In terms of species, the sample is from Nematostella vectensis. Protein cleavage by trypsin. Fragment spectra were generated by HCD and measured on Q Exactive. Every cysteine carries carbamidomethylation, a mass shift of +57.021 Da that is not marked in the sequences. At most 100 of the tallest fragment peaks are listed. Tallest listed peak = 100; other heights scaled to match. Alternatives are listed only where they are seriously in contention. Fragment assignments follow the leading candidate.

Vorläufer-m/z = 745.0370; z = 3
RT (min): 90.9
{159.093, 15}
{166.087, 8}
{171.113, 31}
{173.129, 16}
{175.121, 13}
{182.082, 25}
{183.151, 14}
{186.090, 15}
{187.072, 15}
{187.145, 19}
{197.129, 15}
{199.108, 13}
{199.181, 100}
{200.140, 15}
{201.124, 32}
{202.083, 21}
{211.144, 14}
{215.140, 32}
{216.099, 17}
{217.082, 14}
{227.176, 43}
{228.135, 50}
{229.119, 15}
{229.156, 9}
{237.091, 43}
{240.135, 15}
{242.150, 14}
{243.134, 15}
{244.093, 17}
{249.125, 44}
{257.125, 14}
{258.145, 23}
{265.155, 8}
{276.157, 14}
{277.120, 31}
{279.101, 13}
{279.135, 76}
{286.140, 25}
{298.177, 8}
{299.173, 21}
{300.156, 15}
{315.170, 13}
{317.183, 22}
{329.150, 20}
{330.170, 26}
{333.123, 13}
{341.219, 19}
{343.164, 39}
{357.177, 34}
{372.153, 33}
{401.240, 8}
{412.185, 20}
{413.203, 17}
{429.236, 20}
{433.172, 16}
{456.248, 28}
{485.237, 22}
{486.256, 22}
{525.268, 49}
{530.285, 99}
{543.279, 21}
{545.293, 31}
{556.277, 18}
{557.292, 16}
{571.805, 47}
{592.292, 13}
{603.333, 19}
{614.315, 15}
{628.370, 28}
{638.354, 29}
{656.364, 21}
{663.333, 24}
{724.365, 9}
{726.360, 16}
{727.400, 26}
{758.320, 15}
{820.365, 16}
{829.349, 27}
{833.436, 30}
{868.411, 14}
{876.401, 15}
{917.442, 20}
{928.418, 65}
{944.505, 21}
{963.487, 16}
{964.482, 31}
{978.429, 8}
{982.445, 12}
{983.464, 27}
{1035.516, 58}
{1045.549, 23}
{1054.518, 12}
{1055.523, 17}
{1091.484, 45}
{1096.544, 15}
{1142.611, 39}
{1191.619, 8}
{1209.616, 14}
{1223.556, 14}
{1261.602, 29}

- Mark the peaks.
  {"b9": 928.418, "y19++": 1035.516, "y10++": 571.805, "b10": 1091.484, "y10": 1142.611, "b8": 829.349, "y9": 1045.549, "y2-H2O": 258.145, "y8": 944.505, "y5": 603.333, "b7": 758.320, "y2": 276.157, "b2": 279.101}

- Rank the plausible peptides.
  YDAGDHVAVYPTNNLDLVEK - 99%

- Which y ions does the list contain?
  y2, y5, y8, y9, y10 and y19.

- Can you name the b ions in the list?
  b2, b7, b8, b9 and b10.